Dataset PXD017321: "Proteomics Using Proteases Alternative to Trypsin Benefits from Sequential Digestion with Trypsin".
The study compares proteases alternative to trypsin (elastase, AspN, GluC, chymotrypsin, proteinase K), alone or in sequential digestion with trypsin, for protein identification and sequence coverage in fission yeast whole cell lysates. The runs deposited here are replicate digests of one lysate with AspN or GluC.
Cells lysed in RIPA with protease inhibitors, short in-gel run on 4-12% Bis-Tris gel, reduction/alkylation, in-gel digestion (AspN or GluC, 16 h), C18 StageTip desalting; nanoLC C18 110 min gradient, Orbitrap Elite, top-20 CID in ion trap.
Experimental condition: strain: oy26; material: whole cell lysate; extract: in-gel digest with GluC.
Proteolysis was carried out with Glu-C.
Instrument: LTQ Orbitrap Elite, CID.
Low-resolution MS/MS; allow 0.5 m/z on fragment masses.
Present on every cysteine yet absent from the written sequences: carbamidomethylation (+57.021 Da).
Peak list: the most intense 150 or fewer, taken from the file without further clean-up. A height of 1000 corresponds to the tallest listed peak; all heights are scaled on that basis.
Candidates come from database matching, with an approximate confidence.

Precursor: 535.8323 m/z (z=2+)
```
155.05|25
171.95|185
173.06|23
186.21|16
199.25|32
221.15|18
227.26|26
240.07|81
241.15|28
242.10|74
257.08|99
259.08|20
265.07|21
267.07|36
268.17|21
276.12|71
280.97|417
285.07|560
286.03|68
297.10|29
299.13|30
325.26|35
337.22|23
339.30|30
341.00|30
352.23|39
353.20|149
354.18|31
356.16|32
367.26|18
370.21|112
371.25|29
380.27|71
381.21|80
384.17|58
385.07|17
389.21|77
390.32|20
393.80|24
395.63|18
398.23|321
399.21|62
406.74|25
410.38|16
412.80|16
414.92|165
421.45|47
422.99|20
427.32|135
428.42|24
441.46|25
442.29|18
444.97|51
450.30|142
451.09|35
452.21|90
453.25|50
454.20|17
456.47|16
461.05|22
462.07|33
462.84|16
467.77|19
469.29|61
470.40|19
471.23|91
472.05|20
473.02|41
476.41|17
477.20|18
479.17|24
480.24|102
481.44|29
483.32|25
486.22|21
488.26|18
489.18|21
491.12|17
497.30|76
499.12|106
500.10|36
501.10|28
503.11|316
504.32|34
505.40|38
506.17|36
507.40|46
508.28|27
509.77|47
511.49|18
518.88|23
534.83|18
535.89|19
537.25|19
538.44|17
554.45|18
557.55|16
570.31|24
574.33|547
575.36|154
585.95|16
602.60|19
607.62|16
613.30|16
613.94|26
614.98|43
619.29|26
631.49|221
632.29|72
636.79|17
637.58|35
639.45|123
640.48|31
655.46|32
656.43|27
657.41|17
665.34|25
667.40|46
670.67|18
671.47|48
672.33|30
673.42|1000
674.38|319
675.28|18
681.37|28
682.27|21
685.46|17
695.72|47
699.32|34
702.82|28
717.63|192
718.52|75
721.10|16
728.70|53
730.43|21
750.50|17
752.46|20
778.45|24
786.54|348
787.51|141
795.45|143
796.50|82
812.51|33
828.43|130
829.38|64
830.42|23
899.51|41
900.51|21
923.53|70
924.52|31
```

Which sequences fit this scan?
GNLIVGKLKE [99%]

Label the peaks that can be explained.
276.12 (y2), 389.21 (y3), 574.33 (y5), 673.42 (y6), 786.54 (y7), 450.30 (y8++), 171.95 (b2), 285.07 (b3), 398.23 (b4), 497.30 (b5), 795.45 (b8), 923.53 (b9), 259.08 (y2-NH3), 155.05 (b2-NH3), 380.27 (b4-H2O), 381.21 (b4-NH3), 480.24 (b5-NH3), 665.34 (b7-NH3), 778.45 (b8-NH3), 257.08 (a3), 370.21 (a4), 390.32 (y3 isotope), 399.21 (b4 isotope), 481.44 (b5-NH3 isotope), 575.36 (y5 isotope), 674.38 (y6 isotope), 787.51 (y7 isotope), 796.50 (b8 isotope), 924.52 (b9 isotope)

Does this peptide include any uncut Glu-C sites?
Missed sites: 0.

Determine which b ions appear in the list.
b2, b3, b4, b5, b8 and b9.